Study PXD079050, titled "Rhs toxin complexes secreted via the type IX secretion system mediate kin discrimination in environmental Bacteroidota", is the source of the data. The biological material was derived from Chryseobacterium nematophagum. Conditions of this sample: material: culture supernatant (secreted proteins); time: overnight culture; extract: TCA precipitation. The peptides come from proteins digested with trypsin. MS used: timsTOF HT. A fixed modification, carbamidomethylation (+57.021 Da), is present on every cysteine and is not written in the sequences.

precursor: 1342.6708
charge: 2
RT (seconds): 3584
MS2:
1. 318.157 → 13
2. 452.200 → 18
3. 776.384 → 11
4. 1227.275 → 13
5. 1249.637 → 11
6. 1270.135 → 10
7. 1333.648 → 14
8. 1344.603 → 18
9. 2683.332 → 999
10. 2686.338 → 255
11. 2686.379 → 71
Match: WNEIGADYIVESTGLFLDKEN[+0.9840]AAK
Confidence: 35%
Next best: WNEIGADYIVESTGLFLDKENAAK at M+1 15%
Measured neutral mass: 2683.327 Da
Peak labels (best match): 776.384: y7+, 1249.637: y23++, 1333.648: precursor-H2O++